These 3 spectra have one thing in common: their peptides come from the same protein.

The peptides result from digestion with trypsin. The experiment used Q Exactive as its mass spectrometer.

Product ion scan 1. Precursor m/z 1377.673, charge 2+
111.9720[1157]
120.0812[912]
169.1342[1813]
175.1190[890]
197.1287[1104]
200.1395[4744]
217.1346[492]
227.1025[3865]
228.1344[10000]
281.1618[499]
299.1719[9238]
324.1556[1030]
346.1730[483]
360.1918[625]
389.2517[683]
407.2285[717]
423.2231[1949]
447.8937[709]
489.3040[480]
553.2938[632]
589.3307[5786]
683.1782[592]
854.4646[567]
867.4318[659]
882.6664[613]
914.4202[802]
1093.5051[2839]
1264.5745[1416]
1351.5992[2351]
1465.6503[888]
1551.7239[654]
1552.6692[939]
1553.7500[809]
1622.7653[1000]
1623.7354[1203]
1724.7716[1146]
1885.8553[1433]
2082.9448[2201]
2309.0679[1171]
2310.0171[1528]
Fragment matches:
175.1190	y1 +R
389.2517	y3 +TI
589.3307	y5 +AE
867.4318	y7 +YD
1093.5051	y9 +PE
1264.5745	y11 +GN
1351.5992	y12 +S
1551.7239	y14 +SL
1622.7653	y15 +A
2309.0679	y21
228.1344	b2 +NI
299.1719	b3 +A
281.1618	b3-18
200.1395	a2
169.1342	int(PV-28)
197.1287	int(PV)
227.1025	int(PE)
324.1556	int(PEP)
360.1918	int(PVY)
423.2231	int(PEPV)
120.0812	Imm-F
Best hit: NIAFPEPVYTASLSGNPEYDAETIR, 99%

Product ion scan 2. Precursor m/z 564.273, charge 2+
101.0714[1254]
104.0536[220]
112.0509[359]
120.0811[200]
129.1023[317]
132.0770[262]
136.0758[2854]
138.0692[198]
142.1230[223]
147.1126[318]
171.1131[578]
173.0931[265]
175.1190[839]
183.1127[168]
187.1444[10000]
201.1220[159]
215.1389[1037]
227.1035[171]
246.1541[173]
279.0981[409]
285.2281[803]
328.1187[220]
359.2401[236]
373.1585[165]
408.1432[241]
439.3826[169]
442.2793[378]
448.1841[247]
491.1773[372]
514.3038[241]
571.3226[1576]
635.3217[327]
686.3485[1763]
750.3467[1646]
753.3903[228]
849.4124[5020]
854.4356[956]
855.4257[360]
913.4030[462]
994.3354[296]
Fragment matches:
175.1190	y1 +R
246.1541	y2 +A
359.2401	y3 +I
635.3217	y5 +EM[Oxidation]
750.3467	y6 +D
913.4030	y7 +Y
215.1389	b2 +TL
442.2793	y4-64
571.3226	y5-64
686.3485	y6-64
849.4124	y7-64
187.1444	a2
279.0981	int(YD)
408.1432	int(YDE)
104.0536	Imm-M
136.0758	Imm-Y
Best hit: TLYDEM[Oxidation]IAR, 99%

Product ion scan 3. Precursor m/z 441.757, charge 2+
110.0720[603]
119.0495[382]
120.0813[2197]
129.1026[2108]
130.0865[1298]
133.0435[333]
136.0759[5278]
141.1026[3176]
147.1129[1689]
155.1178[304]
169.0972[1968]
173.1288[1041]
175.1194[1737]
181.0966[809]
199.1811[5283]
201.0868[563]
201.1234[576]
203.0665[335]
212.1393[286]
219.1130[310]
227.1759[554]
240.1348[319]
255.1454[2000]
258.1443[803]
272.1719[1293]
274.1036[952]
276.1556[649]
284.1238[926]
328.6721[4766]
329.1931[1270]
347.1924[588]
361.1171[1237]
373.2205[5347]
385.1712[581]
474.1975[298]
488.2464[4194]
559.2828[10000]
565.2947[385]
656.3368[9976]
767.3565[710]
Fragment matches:
175.1194	y1 +R
272.1719	y2 +P
373.2205	y3 +T
488.2464	y4 +D
559.2828	y5 +A
656.3368	y6 +P
328.6721	y6(2+)
227.1759	b2 +LI
255.1454	y2-17
199.1811	a2
141.1026	int(PA-28)
169.0972	int(PA)
284.1238	int(PAD)
385.1712	int(PADT)
Best hit: LIPADTPR, 99%

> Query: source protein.
Protease 2 (ptrB, S5ZKZ4, Treponema pedis).

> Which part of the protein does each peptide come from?
TLYDEMIAR (99-107), LIPADTPR (285-292), NIAFPEPVYTASLSGNPEYDAETIR (390-414).

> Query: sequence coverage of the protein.
A total of 42 of 715 residues (6%).